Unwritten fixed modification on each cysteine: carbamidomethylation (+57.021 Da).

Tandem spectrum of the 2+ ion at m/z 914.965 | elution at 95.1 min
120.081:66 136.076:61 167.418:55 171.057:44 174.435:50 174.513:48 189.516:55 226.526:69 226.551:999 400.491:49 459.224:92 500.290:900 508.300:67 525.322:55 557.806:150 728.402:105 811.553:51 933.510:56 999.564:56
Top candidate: [-17.0265]-QFDILDDPTLYPRPR (0.90)
Explained intensity: 48%
Measured neutral mass: 1827.915 Da
Residues the ladder does not order: Q1-D3, I4-D6, P8-Y11, P12-R15
Interpreted peaks:
525.32  y4
999.56  y8
500.29  y8^2
557.81  y9^2
728.40  y12^2
508.30  y4-NH3
120.08  Imm-F
136.08  Imm-Y

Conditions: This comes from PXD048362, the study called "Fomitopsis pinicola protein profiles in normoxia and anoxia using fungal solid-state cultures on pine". Derived from Fomitopsis pinicola. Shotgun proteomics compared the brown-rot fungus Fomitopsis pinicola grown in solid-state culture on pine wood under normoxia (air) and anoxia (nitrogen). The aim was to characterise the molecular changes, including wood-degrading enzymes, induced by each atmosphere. The protease here was trypsin. Spectrometer: Orbitrap Exploris 480.